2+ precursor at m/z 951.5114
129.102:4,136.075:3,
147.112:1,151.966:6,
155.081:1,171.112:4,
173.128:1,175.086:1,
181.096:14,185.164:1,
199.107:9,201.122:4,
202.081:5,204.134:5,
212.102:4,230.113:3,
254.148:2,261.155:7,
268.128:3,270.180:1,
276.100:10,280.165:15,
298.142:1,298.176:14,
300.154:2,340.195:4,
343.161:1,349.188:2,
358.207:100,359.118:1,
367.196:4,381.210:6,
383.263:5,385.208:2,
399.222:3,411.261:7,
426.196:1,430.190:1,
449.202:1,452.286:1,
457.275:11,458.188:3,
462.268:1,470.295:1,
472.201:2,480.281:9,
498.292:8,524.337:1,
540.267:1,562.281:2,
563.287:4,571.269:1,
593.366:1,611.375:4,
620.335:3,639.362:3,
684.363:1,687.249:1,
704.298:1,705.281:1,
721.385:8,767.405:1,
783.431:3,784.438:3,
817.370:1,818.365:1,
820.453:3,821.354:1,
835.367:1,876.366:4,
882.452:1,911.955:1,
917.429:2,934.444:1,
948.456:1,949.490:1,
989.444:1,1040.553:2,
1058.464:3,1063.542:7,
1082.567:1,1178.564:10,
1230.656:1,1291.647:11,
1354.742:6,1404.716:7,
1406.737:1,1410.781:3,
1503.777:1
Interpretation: LSPTVILDNQ(+0.98)VTYVPGGK - 0.70; alternatively LSPTVILDN(+0.98)QVTYVPGGK - 0.30
Protein match: Multimerin-1 (MMRN1, Q13201); Species: Homo sapiens; Measured neutral mass: 1901.008 Da
Annotation (top candidate): 129.102 y1-H2O, 136.075 imm. Y, 147.112 y1, 155.081 internal PG, 171.112 internal PT-CO, 173.128 a2, 181.096 internal PT-H2O, 199.107 internal PT, 201.122 b2, 204.134 y2, 212.102 internal PGG, 254.148 internal VPG, 261.155 y3, 270.180 a3, 280.165 b3-H2O, 298.176 b3, 340.195 y4-H2O, 343.161 internal LDN, 358.207 y4, 359.118 internal DNQ(+0.98), 381.210 b4-H2O, 385.208 internal SPTV, 399.222 b4, 411.261 internal PTVI, 457.275 y5, 458.188 internal DNQ(+0.98)V, 470.295 a5, 472.201 internal LDNQ(+0.98), 480.281 b5-H2O, 498.292 b5, 593.366 b6-H2O, 611.375 b6, 620.335 y6, 721.385 y7, 820.453 y8, 949.490 y9, 1063.542 y10, 1082.567 b10, 1178.564 y11, 1291.647 y12, 1404.716 y13

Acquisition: Organism of origin: Homo sapiens. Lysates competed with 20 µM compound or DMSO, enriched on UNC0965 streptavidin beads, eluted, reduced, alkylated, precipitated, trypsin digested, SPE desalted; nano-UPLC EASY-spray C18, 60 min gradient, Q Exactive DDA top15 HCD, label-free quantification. The enzyme used for digestion was trypsin. The peptides were measured on Q Exactive. Multiply charged fragments may be listed at their singly charged m/z, since the data were charge-deconvoluted.